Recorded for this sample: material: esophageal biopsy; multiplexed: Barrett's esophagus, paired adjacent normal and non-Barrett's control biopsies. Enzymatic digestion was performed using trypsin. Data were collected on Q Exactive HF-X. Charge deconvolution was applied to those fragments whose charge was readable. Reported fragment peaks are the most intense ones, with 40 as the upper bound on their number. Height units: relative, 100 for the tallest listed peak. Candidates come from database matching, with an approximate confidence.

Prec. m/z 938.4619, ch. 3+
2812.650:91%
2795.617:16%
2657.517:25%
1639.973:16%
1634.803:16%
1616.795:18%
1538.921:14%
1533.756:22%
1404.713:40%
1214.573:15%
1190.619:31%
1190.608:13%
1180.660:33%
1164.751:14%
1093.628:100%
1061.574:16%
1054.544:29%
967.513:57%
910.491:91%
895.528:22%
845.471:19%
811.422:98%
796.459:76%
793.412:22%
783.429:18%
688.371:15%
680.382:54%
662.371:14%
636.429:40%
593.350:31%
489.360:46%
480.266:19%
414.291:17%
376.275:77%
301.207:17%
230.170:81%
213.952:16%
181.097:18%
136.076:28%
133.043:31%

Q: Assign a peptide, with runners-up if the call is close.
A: (+229.16)-SYLSMVGSC(+57.02)C(+57.02)TSASPTVC(+57.02)FLK(+229.16)
Probability correct: 0.99

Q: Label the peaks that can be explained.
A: 376.275 -> y_1 | 489.360 -> y_2 | 636.429 -> y_3 | 796.459 -> y_4 | 895.528 -> y_5 | 1093.628 -> y_7 | 1180.660 -> y_8 | 480.266 -> b_2 | 593.350 -> b_3 | 680.382 -> b_4 | 811.422 -> b_5 | 910.491 -> b_6 | 967.513 -> b_7 | 1054.544 -> b_8 | 1214.573 -> b_9 | 662.371 -> b_4-H2O | 793.412 -> b_5-H2O | 783.429 -> a_5 | 133.043 -> Imm-C(cam) | 136.076 -> Imm-Y | 230.170 -> intact tag

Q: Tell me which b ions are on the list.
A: b2, b3, b4, b5, b6, b7, b8 and b9.

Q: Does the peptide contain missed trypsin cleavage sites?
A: Missed cleavages: none.

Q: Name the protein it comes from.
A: Vitamin D-binding protein (GC, P02774), residues 181 to 201.

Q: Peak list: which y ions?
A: y1, y2, y3, y4, y5, y7 and y8.